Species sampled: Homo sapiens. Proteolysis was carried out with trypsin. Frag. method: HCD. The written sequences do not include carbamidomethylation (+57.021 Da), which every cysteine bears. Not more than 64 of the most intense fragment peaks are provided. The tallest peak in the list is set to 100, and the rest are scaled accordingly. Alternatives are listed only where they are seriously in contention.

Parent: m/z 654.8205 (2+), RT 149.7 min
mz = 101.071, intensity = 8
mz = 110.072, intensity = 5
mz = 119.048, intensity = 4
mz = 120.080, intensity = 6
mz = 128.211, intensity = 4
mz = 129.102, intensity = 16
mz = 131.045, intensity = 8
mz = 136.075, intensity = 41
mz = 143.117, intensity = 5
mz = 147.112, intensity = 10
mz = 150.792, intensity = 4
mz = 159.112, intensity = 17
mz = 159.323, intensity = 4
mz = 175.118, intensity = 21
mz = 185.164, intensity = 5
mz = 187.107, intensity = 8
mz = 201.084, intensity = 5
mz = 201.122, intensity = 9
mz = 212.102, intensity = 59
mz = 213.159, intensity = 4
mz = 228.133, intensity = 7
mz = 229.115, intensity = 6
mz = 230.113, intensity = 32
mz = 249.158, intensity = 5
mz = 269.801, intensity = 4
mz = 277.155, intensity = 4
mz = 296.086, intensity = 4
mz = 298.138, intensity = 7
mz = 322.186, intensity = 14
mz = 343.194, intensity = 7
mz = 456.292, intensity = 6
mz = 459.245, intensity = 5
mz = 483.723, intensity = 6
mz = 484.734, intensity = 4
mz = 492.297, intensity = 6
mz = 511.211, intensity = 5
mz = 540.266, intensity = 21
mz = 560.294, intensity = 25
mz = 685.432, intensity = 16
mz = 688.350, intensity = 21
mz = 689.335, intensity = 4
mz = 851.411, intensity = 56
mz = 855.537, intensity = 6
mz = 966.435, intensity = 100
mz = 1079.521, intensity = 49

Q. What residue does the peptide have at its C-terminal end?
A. That is arginine (R).

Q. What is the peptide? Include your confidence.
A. [Carbamyl]-SVIDYQTHFR
P(correct): 99%

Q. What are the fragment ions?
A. 101.071 = imm(Q); 110.072 = imm(H); 120.080 = imm(F); 131.045 = b1; 136.075 = imm(Y); 175.118 = y1; 185.164 = int VI-CO; 201.122 = int ID-CO; 212.102 = b2-H2O; 213.159 = int VI; 229.115 = int ID; 230.113 = b2; 322.186 = y2; 343.194 = b3; 459.245 = y3; 483.723 = y7 2+; 540.266 = y8 2+; 560.294 = y4; 688.350 = y5; 851.411 = y6; 966.435 = y7; 1079.521 = y8